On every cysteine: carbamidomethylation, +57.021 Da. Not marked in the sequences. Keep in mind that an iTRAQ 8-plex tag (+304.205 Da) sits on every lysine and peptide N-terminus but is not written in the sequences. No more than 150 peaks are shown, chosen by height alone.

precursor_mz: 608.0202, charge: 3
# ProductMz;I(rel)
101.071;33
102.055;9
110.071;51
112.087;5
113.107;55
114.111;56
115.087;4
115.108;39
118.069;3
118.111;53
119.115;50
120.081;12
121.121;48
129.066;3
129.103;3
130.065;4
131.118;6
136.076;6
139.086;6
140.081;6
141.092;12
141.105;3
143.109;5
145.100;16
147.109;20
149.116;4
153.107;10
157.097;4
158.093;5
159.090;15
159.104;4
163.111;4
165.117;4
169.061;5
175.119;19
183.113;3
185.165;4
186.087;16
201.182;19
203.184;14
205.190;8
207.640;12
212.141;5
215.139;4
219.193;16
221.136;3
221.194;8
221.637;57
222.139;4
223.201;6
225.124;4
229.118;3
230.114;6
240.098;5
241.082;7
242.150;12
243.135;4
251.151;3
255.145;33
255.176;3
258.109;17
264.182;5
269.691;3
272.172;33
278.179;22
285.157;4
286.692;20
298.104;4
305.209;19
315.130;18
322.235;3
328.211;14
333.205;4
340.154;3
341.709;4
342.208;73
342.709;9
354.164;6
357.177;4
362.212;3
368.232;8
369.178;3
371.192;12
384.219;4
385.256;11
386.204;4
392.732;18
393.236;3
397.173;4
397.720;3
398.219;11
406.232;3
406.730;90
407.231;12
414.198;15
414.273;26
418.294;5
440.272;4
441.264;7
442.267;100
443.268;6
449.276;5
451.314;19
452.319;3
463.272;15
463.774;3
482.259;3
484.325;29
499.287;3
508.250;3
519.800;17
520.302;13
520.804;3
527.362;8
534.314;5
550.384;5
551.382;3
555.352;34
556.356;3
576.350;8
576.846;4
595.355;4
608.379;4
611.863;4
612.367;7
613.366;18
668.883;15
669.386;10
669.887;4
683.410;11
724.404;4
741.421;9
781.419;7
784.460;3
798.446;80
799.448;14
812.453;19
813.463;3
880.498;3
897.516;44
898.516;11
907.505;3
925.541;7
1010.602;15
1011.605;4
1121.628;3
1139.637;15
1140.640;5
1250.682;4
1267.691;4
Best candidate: HLQELVGQEVLPR
Estimated confidence: 0.99
Calculated monoisotopic mass: 1821.0415 Da | Precursor error: -1.5 ppm | Intensity explained: 74% | Backbone bonds with an ion: 12 of 12 | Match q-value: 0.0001
Explained peaks:
  101.071 imm(Q)
  102.055 imm(E)
  110.071 imm(H)
  112.087 imm(R-NH3)
  113.107 reporter ion
  114.111 reporter ion
  115.108 reporter ion
  118.111 reporter ion
  119.115 reporter ion
  121.121 reporter ion
  129.103 VG-CO internal
  157.097 VG internal
  158.093 y1-NH3
  175.119 y1
  186.087 GQ internal
  215.139 EL-CO internal
  221.637 b1^2
  222.139 b1^2 isotope
  225.124 EL-H2O internal
  229.118 EV internal
  230.114 QE-CO internal
  240.098 QE-H2O internal
  242.150 LQ internal
  243.135 EL internal
  255.145 y2-NH3
  258.109 QE internal
  272.172 y2
  278.179 b2^2
  285.157 VGQ internal
  305.209 whole tag
  315.130 GQE internal
  333.205 b3-H2O^2
  342.208 b3^2
  342.709 b3^2 isotope
  357.177 QEV internal
  362.212 y6-H2O^2
  368.232 y3-NH3
  371.192 LQE internal
  385.256 y3
  397.720 b4-H2O^2
  398.219 b4-NH3^2
  406.730 b4^2
  407.231 b4^2 isotope
  414.198 VGQE internal
  414.273 a1
  442.267 b1
  443.268 b1 isotope
  463.272 b5^2
  463.774 b5^2 isotope
  484.325 y4
  527.362 a2
  555.352 b2
  556.356 b2 isotope
  595.355 y5-H2O
  613.366 y5
  683.410 b3
  724.404 y6-NH3
  741.421 y6
  781.419 y7-NH3
  784.460 a4
  798.446 y7
  799.448 y7 isotope
  812.453 b4
  813.463 b4 isotope
  880.498 y8-NH3
  897.516 y8
  898.516 y8 isotope
  925.541 b5
  1010.602 y9
  1011.605 y9 isotope
  1121.628 y10-H2O
  1139.637 y10
  1140.640 y10 isotope
  1250.682 y11-NH3
  1267.691 y11

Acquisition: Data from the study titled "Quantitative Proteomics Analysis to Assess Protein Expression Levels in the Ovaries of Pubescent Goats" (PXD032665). The sample comes from Capra hircus. The sample: strain: Anhui white goat; material: ovary; itraq mix: prepubertal and pubertal ovaries. Proteins were digested with trypsin. The mass spectrometer used for acquisition was Q Exactive HF.